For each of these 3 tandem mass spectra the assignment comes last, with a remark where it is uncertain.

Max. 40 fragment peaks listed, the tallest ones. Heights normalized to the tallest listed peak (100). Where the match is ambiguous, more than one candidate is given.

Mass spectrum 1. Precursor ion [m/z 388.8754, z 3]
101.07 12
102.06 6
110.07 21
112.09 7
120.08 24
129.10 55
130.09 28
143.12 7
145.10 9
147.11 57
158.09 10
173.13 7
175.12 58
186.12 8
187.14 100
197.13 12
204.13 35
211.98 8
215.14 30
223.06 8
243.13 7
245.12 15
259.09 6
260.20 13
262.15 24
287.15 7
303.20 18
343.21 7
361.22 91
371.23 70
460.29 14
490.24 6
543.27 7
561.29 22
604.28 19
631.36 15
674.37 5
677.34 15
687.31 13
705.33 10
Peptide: FRGENTVVSR
Posterior probability: 99%
Modifications: none
Precursor mass error: -0.3 ppm
Matched intensity: 37%
Precursor neutral mass: 1163.604 Da
Identified fragments:
101.07 12 ?
102.06 6 E immonium
110.07 21 ?
112.09 7 R-NH3 immonium
120.08 24 F immonium
129.10 55 ?
130.09 28 ?
143.12 7 ?
145.10 9 ?
147.11 57 ?
158.09 10 y(1)-NH3
173.13 7 ?
175.12 58 y(1)
186.12 8 ?
187.14 100 ?
197.13 12 ?
204.13 35 ?
211.98 8 ?
215.14 30 ?
223.06 8 ?
243.13 7 ?
245.12 15 y(2)-NH3
259.09 6 ?
260.20 13 ?
262.15 24 y(2)
287.15 7 b(2)-NH3
303.20 18 ?
343.21 7 y(3)-H2O
361.22 91 y(3)
371.23 70 ?
460.29 14 y(4)
490.24 6 b(4)
543.27 7 ?
561.29 22 ?
604.28 19 b(5)
631.36 15 ?
674.37 5 ?
677.34 15 a(6)
687.31 13 b(6)-H2O
705.33 10 b(6)

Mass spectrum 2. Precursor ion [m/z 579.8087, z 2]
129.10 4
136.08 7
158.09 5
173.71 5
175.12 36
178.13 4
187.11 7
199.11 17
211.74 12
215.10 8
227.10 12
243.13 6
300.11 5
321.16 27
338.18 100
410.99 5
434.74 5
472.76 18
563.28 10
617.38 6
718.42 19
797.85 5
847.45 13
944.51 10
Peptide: VDPETGKVTGR
Posterior probability: 99%
Modifications: none
Precursor mass error: -1.0 ppm
Matched intensity: 35%
Precursor neutral mass: 1157.603 Da
Identified fragments:
129.10 4 ?
136.08 7 ?
158.09 5 y(1)-NH3
173.71 5 ?
175.12 36 y(1)
178.13 4 ?
187.11 7 a(2)
199.11 17 ?
211.74 12 ?
215.10 8 b(2)
227.10 12 ?
243.13 6 ?
300.11 5 ?
321.16 27 ?
338.18 100 ?
410.99 5 ?
434.74 5 ?
472.76 18 y(9)^2
563.28 10 ?
617.38 6 y(6)
718.42 19 y(7)
797.85 5 ?
847.45 13 y(8)
944.51 10 y(9)

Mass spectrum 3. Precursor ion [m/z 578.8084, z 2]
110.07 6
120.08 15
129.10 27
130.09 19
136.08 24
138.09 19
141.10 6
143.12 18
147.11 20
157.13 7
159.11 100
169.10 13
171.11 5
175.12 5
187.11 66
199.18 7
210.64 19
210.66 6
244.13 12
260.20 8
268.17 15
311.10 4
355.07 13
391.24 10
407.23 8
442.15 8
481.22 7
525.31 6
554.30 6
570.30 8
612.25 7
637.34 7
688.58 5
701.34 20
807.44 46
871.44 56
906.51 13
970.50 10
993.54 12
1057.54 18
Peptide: VSVGIM[Oxidation]YMIK
Posterior probability: 65%
Next best: VSVGIMYM[Oxidation]IK [30%]
Same sequence; the site is what is uncertain.
Precursor neutral mass: 1155.602 Da
Identified fragments, taking the likeliest candidate:
110.07 6 ?
120.08 15 ?
129.10 27 y(1)-H2O
130.09 19 y(1)-NH3
136.08 24 Y immonium
138.09 19 ?
141.10 6 ?
143.12 18 int(GI-CO)
147.11 20 y(1)
157.13 7 ?
159.11 100 a(2)
169.10 13 b(2)-H2O
171.11 5 int(GI)
175.12 5 ?
187.11 66 b(2)
199.18 7 ?
210.64 19 ?
210.66 6 ?
244.13 12 int(SVG)
260.20 8 y(2)
268.17 15 b(3)-H2O
311.10 4 int(M[Oxidation]Y)
355.07 13 ?
391.24 10 y(3)
407.23 8 ?
442.15 8 ?
481.22 7 ?
525.31 6 ?
554.30 6 y(4)
570.30 8 p-NH3^2
612.25 7 ?
637.34 7 y(5)-CH4SO
688.58 5 ?
701.34 20 y(5)
807.44 46 y(7)-CH4SO
871.44 56 y(7)
906.51 13 y(8)-CH4SO
970.50 10 y(8)
993.54 12 ?
1057.54 18 y(9)

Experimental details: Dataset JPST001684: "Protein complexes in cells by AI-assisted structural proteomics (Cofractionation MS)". organism=Bacillus subtilis subsp. subtilis str. 168. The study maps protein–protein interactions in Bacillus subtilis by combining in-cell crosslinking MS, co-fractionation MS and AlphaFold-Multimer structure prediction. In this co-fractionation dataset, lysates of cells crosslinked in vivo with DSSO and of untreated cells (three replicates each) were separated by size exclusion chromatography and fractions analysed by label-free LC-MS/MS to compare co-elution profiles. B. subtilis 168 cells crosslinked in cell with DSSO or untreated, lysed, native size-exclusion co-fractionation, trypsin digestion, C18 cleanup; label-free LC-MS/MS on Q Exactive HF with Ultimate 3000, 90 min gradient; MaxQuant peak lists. Recorded for this sample: strain: 168. The sample was digested using trypsin.